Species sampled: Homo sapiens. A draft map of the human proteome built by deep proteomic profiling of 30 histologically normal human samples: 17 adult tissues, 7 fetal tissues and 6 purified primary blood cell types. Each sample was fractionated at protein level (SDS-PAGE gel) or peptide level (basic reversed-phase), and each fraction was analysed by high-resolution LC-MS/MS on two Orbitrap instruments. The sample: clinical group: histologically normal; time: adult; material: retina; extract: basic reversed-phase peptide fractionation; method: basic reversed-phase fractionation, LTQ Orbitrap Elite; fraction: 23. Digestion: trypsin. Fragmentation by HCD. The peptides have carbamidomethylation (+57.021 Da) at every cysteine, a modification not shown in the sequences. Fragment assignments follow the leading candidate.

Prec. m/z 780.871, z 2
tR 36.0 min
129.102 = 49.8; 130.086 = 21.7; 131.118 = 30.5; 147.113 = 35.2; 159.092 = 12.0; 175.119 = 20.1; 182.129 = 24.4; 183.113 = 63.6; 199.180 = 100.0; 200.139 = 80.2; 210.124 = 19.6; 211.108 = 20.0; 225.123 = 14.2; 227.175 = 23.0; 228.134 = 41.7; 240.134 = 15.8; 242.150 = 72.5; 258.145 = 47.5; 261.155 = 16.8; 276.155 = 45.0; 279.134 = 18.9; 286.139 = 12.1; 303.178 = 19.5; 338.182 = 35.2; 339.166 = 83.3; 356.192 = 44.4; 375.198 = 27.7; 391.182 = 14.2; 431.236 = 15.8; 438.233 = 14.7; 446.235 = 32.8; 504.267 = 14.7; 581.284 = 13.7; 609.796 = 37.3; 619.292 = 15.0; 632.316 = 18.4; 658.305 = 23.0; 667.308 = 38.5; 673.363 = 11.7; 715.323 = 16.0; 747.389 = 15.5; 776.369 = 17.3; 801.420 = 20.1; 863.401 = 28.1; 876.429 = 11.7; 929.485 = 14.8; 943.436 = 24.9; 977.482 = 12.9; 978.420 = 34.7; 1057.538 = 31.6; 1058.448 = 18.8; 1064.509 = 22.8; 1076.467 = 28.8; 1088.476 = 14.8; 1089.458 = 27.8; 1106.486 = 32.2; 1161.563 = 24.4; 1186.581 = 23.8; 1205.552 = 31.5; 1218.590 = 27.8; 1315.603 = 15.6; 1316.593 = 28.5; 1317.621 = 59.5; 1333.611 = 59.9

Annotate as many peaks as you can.
129.102: y(1)-H2O
130.086: y(1)-NH3
147.113: y(1)
159.092: imm W
200.139: a(2)
210.124: b(2)-H2O
211.108: b(2)-NH3
228.134: b(2)
261.155: y(2)
338.182: b(3)-H2O
339.166: b(3)-NH3
356.192: b(3)
375.198: y(3)
438.233: b(4)-NH3
446.235: y(4)
632.316: y(5)
658.305: y(12)-H2O++
667.308: y(12)++
776.369: y(7)
863.401: y(8)
978.420: y(9)
1088.476: y(10)-H2O
1089.458: y(10)-NH3
1106.486: y(10)
1205.552: y(11)
1315.603: y(12)-H2O
1316.593: y(12)-NH3
1333.611: y(12)

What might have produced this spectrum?
QVQVQDSGSWANNK
ID confidence: very strong, 99%
Other contenders: nothing close

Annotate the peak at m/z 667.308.
The peak at m/z 667.308 is assigned to y(12)++, which represents the last 12 residues (QVQDSGSWANNK), charge 2+.

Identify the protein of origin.
S phase cyclin A-associated protein in the endoplasmic reticulum (SCAPER, Q9BY12), residues 915 to 928.

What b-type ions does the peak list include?
b2 and b3.